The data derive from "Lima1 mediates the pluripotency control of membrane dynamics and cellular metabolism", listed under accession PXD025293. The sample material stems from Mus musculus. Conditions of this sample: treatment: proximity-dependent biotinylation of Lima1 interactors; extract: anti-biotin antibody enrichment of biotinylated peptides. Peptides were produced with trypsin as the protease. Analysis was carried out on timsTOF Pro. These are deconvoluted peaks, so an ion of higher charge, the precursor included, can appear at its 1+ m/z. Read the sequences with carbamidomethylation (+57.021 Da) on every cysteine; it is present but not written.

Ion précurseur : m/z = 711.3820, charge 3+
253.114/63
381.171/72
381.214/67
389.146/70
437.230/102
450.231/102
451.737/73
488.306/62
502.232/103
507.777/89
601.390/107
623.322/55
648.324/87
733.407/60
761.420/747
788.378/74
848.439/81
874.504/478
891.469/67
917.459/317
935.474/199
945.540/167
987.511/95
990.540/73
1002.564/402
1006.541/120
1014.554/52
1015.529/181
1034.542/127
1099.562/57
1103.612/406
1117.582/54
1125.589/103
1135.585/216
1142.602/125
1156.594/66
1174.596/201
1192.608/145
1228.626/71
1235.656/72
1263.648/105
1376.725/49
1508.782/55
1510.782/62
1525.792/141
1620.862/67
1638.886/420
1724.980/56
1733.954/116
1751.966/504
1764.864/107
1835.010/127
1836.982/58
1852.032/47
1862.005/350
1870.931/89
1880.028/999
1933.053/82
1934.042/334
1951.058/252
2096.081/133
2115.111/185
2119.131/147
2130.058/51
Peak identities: 253.114: y2; 381.171: y3; 507.777: b9++; 788.378: b7; 891.469: y7; 990.540: y8; 1014.554: b9; 1125.589: b10-NH3; 1142.602: b10; 1508.782: b13-NH3; 1525.792: b13; 1620.862: b14-H2O; 1638.886: b14; 1733.954: b15-H2O; 1751.966: b15; 1852.032: a16; 1862.005: b16-H2O; 1880.028: b16; 1933.053: b17-H2O; 1934.042: b17-NH3; 1951.058: b17
Top candidate: QNHIHGTLLQVFHLLQAY
Probability correct: 0.99
Mods: none; Error: -4.0 ppm; Share of listed intensity explained: 40%; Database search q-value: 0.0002; From protein: tRNA (32-2'-O)-methyltransferase regulator THADA (Thada, A8C756); Residues: 1391-1408; Taxon: Mus musculus; Neutral mass: 2131.124 Da; Termini: one end was not made by the enzyme; Stretches of unproven order: Q1-T7, F12-H13